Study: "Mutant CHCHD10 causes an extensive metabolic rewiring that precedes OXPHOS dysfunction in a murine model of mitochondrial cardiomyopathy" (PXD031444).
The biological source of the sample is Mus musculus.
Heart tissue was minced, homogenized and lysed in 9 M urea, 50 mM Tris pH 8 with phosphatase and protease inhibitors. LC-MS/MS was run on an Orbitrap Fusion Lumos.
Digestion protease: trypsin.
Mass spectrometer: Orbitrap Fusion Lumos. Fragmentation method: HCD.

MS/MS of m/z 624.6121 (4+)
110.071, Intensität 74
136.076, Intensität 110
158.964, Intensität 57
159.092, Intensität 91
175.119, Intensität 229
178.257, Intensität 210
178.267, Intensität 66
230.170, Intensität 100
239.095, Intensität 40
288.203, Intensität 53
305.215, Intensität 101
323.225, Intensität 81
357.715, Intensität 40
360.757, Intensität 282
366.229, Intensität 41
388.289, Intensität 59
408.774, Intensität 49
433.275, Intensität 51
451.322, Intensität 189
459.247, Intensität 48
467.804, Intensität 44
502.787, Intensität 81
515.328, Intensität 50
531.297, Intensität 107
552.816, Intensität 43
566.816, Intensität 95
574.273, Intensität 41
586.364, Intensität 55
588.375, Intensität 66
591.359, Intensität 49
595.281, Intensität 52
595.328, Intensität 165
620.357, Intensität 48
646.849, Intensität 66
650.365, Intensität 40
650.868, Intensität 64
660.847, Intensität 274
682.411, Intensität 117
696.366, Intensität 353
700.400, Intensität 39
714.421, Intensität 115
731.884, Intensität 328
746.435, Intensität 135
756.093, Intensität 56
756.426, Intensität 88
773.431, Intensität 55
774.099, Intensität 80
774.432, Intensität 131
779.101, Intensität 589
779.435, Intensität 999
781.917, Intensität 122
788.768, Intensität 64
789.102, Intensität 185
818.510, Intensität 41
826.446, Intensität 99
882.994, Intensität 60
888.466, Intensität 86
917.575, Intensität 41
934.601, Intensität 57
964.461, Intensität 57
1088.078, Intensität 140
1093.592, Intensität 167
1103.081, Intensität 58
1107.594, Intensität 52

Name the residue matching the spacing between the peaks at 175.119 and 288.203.
They sit 113.084 apart, and that matches leucine or isoleucine (L/I) (residue mass 113.084).

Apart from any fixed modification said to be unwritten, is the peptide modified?
Yes, modified as follows: a TMTpro tag on the N-terminus, carbamidomethylation on C6 and a TMTpro tag on K16.

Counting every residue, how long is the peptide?
It has 18 residues.

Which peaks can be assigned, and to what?
mz,ion
175.119,y1 +R
288.203,y2 +I
360.757,y3++ +K[+304.2071]
934.601,y5 +VD
467.804,y5++
588.375,y8++ +AAV
682.411,y10++ +GM
746.435,y12++ +GA
826.446,y13++ +C[+57.0215]
882.994,y14++ +L
366.229,b4++
502.787,b6++ +LC[+57.0215]
531.297,b7++ +G
566.816,b8++ +A
595.328,b9++ +G
660.847,b10++ +M
696.366,b11++ +A
731.884,b12++ +A
888.466,b15++ +VVD
818.510,y4-NH3
917.575,y5-NH3
515.328,b2-NH3
586.364,b3-NH3
714.421,b4-NH3
357.715,b4-NH3++
620.357,parent-NH3++++
305.215,whole tag

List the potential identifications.
- [+304.2071]-RAAQLC[+57.0215]GAGMAAVVDK[+304.2071]IR [confident, 99%]